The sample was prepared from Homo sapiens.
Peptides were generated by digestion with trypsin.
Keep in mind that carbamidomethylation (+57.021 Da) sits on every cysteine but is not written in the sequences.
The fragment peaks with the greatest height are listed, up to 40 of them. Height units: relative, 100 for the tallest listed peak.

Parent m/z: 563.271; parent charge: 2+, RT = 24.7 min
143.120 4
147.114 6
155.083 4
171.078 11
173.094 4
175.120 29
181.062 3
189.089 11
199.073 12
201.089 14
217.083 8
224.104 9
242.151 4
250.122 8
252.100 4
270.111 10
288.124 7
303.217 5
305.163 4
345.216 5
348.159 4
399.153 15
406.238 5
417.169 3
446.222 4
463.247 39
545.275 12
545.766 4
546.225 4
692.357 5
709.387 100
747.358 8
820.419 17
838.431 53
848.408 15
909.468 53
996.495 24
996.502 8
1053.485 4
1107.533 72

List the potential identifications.
ESAEFVCKR
Confidence: very high, 99%
Competing matches: none found

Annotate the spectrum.
175.120 -> y1, 303.217 -> y2, 463.247 -> y3, 709.387 -> y5, 838.431 -> y6, 909.468 -> y7, 996.495 -> y8, 217.083 -> b2, 288.124 -> b3, 417.169 -> b4, 446.222 -> y3-NH3, 692.357 -> y5-NH3, 820.419 -> y6-H2O, 199.073 -> b2-H2O, 270.111 -> b3-H2O, 399.153 -> b4-H2O, 546.225 -> b5-H2O, 189.089 -> a2, 173.094 -> internal AE-CO, 201.089 -> internal AE, 348.159 -> internal AEF

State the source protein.
Complement factor H-related protein 1 (CFHR1, Q03591), residues 294 to 302.

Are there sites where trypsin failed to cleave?
missed=1; after K8.